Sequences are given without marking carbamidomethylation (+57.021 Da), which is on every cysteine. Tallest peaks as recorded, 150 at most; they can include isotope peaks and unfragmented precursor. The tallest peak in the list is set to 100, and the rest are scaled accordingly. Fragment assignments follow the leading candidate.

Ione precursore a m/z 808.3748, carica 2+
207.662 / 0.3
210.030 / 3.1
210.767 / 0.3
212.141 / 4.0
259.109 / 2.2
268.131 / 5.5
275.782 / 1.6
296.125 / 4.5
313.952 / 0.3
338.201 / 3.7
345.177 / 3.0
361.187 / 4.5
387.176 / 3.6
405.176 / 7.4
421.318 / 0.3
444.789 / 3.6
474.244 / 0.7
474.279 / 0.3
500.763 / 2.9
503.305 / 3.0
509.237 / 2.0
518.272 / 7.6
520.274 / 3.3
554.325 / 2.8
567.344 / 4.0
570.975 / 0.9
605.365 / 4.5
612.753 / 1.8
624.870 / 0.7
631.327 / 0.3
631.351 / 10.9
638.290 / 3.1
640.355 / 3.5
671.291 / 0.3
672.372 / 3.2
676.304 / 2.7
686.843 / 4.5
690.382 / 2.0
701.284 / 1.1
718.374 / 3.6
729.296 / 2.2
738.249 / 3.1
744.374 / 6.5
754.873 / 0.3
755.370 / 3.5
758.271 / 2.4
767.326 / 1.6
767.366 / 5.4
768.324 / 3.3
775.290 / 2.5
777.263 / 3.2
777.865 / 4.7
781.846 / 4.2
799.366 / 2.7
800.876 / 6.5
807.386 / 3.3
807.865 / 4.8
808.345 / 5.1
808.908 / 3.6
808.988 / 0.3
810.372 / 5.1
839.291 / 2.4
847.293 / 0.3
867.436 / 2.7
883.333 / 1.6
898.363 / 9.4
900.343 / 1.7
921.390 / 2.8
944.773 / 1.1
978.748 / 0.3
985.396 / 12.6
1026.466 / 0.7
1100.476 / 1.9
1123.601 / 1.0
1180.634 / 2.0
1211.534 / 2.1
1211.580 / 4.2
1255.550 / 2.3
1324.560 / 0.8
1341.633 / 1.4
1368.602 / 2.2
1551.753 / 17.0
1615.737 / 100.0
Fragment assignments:
ion	m/z
y4	509.237
y5	638.290
y6	767.326
y7	898.363
y8	985.396
y10	1211.580
b3	405.176
b4	518.272
b5	631.351
b6	718.374
b11	1368.602
y3-NH3	345.177
b2-CH4SO	212.141
b2-NH3	259.109
b3-H2O	387.176
precursor-H2O++	799.366
precursor	1615.737
Plausible peptides:
1) M[Oxidation]KELLSMEEM[Oxidation]NTK, 99%
Modified residues: oxidation on M1 and oxidation on M10
Molecular formula: C65H114N16O25S3
Calculated monoisotopic mass: 1614.7303 Da
Explained intensity: 50%
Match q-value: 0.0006
Protein match: Uncharacterized protein (CHLRE_02g077200v5, A0A2K3E093)
Protein's organism: Chlamydomonas reinhardtii
Residues the ladder does not order: M1-E3, M10-N11, T12-K13

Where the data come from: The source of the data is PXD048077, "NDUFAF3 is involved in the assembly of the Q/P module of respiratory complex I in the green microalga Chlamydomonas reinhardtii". Sample: Chlamydomonas reinhardtii. Sample conditions: material: purified mitochondria; extract: immunoprecipitation eluate. The proteins were cleaved with trypsin. Mass spectrometer used: Q Exactive.